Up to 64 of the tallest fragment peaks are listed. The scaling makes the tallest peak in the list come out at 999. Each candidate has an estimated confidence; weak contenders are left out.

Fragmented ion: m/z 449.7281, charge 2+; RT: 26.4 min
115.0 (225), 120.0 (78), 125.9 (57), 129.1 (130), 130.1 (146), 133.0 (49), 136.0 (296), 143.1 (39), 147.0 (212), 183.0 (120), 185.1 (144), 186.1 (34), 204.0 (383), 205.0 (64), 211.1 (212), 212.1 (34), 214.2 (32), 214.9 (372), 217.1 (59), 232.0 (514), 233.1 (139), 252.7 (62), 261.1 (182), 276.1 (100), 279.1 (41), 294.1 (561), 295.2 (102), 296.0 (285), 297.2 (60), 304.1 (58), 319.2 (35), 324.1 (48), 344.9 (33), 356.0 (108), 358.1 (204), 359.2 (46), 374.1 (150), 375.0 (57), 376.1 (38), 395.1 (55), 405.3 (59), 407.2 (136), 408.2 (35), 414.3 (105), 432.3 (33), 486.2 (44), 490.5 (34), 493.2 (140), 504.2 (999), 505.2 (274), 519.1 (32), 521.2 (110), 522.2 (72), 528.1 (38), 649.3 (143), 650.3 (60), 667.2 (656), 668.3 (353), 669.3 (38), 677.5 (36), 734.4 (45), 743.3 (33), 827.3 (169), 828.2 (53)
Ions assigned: {"y1 +K": 147.0, "y2 +F": 294.1, "y3 +L": 407.2, "y4 +P": 504.2, "y5 +Y": 667.2, "y6 +C(+57.02)": 827.3, "y6(2+)": 414.3, "b2 +AC(+57.02)": 232.0, "b3 +Y": 395.1, "y1-NH3": 130.1, "y2-H2O": 276.1, "y4-H2O": 486.2, "y5-H2O": 649.3, "a2": 204.0, "immonium F": 120.0, "immonium Y": 136.0, "y3 isotope": 408.2, "y4 isotope": 505.2, "y5 isotope": 668.3, "y6 isotope": 828.2}
First choice: AC(+57.02)YPLFK [99%]
Species: Homo sapiens; Observed mass: 897.442 Da; Cleavage: one end was not made by the enzyme; Residues whose order the peaks leave open: none

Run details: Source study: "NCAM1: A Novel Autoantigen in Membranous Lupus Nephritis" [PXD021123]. Species of origin: Homo sapiens. Recorded for this sample: material: frozen kidney biopsy tissue; extract: IgG co-immunoprecipitation (protein G beads). Digestion enzyme: trypsin. MS2 spectra: HCD, acquired on Orbitrap Fusion Lumos. Fragment masses are of low resolution, good to about 0.5 m/z.